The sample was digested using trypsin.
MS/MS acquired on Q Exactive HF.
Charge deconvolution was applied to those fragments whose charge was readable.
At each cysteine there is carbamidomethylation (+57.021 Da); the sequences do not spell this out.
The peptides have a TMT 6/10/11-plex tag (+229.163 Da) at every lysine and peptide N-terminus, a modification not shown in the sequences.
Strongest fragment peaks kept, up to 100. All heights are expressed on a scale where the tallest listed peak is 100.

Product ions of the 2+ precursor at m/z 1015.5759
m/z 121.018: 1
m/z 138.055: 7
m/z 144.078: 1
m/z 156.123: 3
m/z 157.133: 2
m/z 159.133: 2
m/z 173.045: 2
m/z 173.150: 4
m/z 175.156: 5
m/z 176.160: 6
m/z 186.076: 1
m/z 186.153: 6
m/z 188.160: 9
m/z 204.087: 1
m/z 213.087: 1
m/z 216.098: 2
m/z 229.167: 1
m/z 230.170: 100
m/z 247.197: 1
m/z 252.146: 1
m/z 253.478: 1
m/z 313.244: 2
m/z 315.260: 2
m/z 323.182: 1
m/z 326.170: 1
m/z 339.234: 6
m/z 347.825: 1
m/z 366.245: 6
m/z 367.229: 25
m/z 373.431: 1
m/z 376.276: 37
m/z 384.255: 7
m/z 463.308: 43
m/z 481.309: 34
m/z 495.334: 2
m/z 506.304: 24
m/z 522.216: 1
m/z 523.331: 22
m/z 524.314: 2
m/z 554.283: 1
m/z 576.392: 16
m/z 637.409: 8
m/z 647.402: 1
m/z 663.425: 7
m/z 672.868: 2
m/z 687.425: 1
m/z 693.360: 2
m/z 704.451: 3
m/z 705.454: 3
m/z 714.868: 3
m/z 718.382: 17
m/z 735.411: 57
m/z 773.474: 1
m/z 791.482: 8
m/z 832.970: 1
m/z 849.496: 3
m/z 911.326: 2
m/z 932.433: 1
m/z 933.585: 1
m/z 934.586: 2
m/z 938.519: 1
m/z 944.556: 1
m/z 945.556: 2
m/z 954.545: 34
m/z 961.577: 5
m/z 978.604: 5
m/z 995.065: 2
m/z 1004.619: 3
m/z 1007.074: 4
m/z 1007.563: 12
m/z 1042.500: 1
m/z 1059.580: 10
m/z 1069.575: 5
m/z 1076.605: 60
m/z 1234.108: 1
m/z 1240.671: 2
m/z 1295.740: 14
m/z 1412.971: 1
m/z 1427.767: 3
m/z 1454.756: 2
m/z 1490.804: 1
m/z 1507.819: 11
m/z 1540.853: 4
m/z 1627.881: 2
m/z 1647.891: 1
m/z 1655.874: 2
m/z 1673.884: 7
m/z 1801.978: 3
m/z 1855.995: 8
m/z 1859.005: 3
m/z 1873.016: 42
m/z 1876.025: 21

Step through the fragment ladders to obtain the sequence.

Precursor neutral mass is 2029.137 Da (m/z 1015.5759, charge state 2+).

Starting from water plus a proton (19.018), the y series reads from the C-terminus:
y1 376.276: +357.258 = K(+229.16)
y2 463.308: +87.032 = S
y3 576.392: +113.084 = L/I
y4 704.451: +128.059 = Q
y5 791.482: +87.031 = S
y6 954.545: +163.063 = Y
y7 1069.575: +115.030 = D
y9 1295.740: +226.165 = a gap consistent with L/I + L/I
y11 1507.819: +212.079 = maybe D + P; order not shown
End of the y ladder to MH+: 522.33 = maybe H + R, after taking off the terminal +229.16; order not shown

b series | from N-terminus | start H+ (1.007):
b1 367.229: +366.222 = H with the terminal +229.16
b2 523.331: +156.102 = R
b4 735.411: +212.080 = maybe D + P; order not shown
b6 961.577: +226.166 = a gap consistent with L/I + L/I
b7 1076.605: +115.028 = D
b ion 1454.756: +378.151 = a stretch of undetermined residues
Whole peptide (MH+, less water) minus the last b ion: 557.38 = a stretch of undetermined residues

Combined: HR<gap 212.080><gap 226.166>DYSQLSK. These steps give only the mass of each gap. L stands for leucine or isoleucine, which have the same mass.

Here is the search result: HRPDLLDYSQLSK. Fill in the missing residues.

212.080 Da is PD, whose residues add up to 212.080.
226.166 Da is LL, whose residues add up to 226.168.
Total: 2029.136 Da calculated, 2029.137 Da from the precursor.

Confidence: 0.99
Matched peaks:
376.276 → y1
463.308 → y2
576.392 → y3
704.451 → y4
791.482 → y5
954.545 → y6
1069.575 → y7
1295.740 → y9
1507.819 → y11
367.229 → b1
523.331 → b2
735.411 → b4
961.577 → b6
1076.605 → b7
1454.756 → b10
687.425 → y4-NH3
773.474 → y5-H2O
1490.804 → y11-NH3
506.304 → b2-NH3
718.382 → b4-NH3
944.556 → b6-NH3
1059.580 → b7-NH3
339.234 → a1
495.334 → a2
933.585 → a6
213.087 → int. PD
216.098 → int. SQ
326.170 → int. PDL
554.283 → int. PDLLD
230.170 → cleaved tag